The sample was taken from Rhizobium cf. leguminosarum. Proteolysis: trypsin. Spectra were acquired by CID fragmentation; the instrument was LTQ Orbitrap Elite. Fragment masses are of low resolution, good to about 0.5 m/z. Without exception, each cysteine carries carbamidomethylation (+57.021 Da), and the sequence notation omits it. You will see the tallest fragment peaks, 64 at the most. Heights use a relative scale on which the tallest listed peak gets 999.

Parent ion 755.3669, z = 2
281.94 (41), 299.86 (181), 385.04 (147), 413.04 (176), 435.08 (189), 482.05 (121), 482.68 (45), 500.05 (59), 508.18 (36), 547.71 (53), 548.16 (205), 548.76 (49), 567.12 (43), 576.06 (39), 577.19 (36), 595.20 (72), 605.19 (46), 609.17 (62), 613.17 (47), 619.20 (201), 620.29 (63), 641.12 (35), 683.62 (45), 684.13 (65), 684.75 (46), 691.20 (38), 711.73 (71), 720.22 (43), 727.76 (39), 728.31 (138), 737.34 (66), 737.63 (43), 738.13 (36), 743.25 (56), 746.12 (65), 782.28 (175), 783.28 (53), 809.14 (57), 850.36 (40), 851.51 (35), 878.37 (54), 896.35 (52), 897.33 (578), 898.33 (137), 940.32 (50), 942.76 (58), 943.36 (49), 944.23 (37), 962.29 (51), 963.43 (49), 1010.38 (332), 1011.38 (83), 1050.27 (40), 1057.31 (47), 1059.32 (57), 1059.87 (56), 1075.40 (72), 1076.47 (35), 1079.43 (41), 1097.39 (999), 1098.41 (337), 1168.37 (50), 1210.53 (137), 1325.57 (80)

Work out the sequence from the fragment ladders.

At charge 2+, a precursor m/z of 755.3669 gives a neutral mass of 1508.719 Da.

y ladder from the C-terminus, baseline water + proton = 19.018:
y 435.08: +416.06 = a stretch of undetermined residues
y 548.16: +113.08 = L/I
y 619.20: +71.04 = A
y 782.28: +163.08 = Y
y 897.33: +115.05 = D
y 1010.38: +113.05 = L/I
y 1097.39: +87.01 = S
y 1210.53: +113.14 = L/I
y 1325.57: +115.04 = D
Subtract the last y ion from the whole peptide (MH+): 184.16 = possibly A + L/I, or P + S

b ions: N-terminus first, starting mass one proton (1.007):
b 299.86: +298.85 = possibly L/I + W
b 413.04: +113.18 = L/I
b 500.05: +87.01 = S
b 613.17: +113.12 = L/I
b 728.31: +115.14 = D
b 962.29: +233.98 = possibly A + Y, or F + S, or H + P, or M(+15.99) + S
b 1075.40: +113.11 = L/I
Step from the last b ion to MH+ less water: 416.32 = a stretch of undetermined residues

That gives <184.16>DLSLDYAL<416.06>; these steps do not settle the rest. Read L as L or I.

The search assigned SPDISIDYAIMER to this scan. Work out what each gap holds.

SP accounts for the 184.16 gap (calc. 184.085).
MER accounts for the 416.06 gap (calc. 416.184).
The peptide's calculated mass is 1508.718 Da.

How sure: 99%
Matched peaks: 281.94 = b3-18, 299.86 = b3, 385.04 = a4, 413.04 = b4, 435.08 = y3, 482.05 = b5-18, 500.05 = b5, 548.16 = y4, 595.20 = b6-18, 613.17 = b6, 619.20 = y5, 620.29 = y5 iso1, 711.73 = y12^2, 728.31 = b7, 782.28 = y6, 783.28 = y6 iso1, 897.33 = y7, 898.33 = y7 iso1, 962.29 = b9, 1010.38 = y8, 1011.38 = y8 iso1, 1057.31 = b10-18, 1075.40 = b10, 1076.47 = b10 iso1, 1079.43 = y9-18, 1097.39 = y9, 1098.41 = y9 iso1, 1210.53 = y10, 1325.57 = y11